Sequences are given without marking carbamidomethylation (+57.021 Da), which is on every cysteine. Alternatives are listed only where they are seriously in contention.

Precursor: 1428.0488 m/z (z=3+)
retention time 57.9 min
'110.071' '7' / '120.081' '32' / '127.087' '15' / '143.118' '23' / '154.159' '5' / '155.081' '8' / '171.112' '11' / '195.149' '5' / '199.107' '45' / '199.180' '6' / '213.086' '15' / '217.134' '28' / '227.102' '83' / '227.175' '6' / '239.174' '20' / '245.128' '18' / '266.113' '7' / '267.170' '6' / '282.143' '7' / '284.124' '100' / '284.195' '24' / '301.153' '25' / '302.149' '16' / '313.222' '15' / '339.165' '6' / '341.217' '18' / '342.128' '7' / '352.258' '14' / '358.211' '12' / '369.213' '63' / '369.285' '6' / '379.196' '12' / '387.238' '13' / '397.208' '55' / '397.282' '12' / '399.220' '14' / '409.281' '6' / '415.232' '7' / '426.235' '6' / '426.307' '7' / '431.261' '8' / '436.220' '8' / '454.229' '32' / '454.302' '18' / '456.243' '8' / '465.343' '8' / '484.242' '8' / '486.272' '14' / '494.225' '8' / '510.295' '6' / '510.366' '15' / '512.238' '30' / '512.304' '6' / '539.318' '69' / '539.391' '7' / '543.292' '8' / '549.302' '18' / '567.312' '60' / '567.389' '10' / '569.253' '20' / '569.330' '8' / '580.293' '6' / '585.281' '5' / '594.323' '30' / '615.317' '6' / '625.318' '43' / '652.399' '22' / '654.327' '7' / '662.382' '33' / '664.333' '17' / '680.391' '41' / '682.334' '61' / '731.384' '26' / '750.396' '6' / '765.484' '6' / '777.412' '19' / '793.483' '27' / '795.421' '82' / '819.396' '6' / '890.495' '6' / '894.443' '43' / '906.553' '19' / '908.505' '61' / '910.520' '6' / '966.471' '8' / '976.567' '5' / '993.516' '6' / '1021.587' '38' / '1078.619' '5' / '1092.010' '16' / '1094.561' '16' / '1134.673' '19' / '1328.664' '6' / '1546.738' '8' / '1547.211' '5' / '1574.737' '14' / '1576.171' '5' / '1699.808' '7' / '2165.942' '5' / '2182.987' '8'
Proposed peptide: LDPEGLGIILLGPFLQEFFPDQGSSGPESFTVYHYNGLK
Match confidence: probable
Calculated monoisotopic mass: 4281.1310 Da
Error: -1.5 ppm
Bond coverage: 15 of 38
Ion assignments:
  110.071 imm H
  120.081 imm F
  266.113 int PEG-H2O
  284.124 int PEG
  284.195 int LGI
  302.149 int GPF
  341.217 int GLGI
  342.128 int DPE
  358.211 int PFL
  397.208 int PEGL
  397.282 int LGII
  415.232 int LGPF
  431.261 y(4)
  454.229 int PEGLG
  484.242 a(5)
  486.272 int PFLQ
  494.225 b(5)-H2O
  512.238 b(5)
  567.312 int PEGLGI
  594.323 y(5)
  615.317 int PFLQE
  625.318 b(6)
  664.333 b(7)-H2O
  682.334 b(7)
  731.384 y(6)
  777.412 b(8)-H2O
  795.421 b(8)
  890.495 b(9)-H2O
  894.443 y(7)
  908.505 b(9)
  993.516 y(8)
  1021.587 b(10)
  1092.010 y(20)++
  1094.561 y(9)
  1134.673 b(11)
  1328.664 y(11)
  1574.737 y(28)++
  2165.942 y(20)-NH3
  2182.987 y(20)

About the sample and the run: The sample is from Homo sapiens. Proteins were proteolysed with trypsin. The fragmentation method was HCD.